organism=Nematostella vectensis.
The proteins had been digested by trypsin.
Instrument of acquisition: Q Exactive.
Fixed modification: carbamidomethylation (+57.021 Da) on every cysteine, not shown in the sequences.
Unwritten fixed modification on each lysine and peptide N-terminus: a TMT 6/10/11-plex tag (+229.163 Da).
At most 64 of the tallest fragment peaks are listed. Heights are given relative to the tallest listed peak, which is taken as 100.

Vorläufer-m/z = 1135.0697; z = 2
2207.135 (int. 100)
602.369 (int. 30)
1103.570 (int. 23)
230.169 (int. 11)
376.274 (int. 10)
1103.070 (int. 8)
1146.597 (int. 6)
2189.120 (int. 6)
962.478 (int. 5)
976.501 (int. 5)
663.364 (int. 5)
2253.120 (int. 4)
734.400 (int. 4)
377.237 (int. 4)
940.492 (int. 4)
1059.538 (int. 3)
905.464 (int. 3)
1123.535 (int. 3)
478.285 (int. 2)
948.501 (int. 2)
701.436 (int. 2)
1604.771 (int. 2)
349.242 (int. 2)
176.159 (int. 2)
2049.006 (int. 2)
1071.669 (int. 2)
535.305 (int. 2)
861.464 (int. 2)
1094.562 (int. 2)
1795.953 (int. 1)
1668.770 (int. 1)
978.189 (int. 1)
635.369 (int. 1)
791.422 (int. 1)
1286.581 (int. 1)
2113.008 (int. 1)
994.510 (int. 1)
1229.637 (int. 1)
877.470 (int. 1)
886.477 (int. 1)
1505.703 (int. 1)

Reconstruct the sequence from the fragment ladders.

The precursor appears at m/z 1135.0697 with charge 2+; its neutral mass is 2268.125 Da.

y series, C-terminal residue first, counted from water plus a proton (19.018):
y1 376.274: +357.256 = K(+229.16)
y3 602.369: +226.095 = perhaps E + P (order unknown)
y4 701.436: +99.067 = V
y5 861.464: +160.028 = C(+57.02)
y6 948.501: +87.037 = S
y8 1146.597: +198.096 = perhaps P + T (order unknown)
The last y ion falls 1122.54 short of MH+, which corresponds to residues left unassigned

b ladder as read from the N-terminus, with a proton (1.007) as the base:
b1 377.237: +376.230 = F with the terminal +229.16
b2 478.285: +101.048 = T
b3 535.305: +57.020 = G
b4 663.364: +128.059 = Q
b5 734.400: +71.036 = A
b6 791.422: +57.022 = G
b7 905.464: +114.042 = N
b8 976.501: +71.037 = A
b9 1123.535: +147.034 = M(+15.99)

That gives FTGQAGNAM[Oxidation][gap 198.096]SCV[gap 226.095]K; these steps do not settle the rest.

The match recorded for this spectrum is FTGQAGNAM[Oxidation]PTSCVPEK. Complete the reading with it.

PT accounts for the 198.096 gap (calc. 198.100).
PE accounts for the 226.095 gap (calc. 226.095).
The peptide's calculated mass is 2268.128 Da.

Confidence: very high, 99%
Fragment annotation: 230.169: intact tag | 349.242: a1 | 376.274: y1 | 377.237: b1 | 478.285: b2 | 535.305: b3 | 602.369: y3 | 635.369: a4 | 663.364: b4 | 701.436: y4 | 734.400: b5 | 791.422: b6 | 861.464: y5 | 877.470: a7 | 905.464: b7 | 948.501: y6 | 976.501: b8 | 1059.538: b9-CH4SO | 1103.070: precursor-CH4SO^2+ | 1123.535: b9 | 1146.597: y8 | 1229.637: y9-CH4SO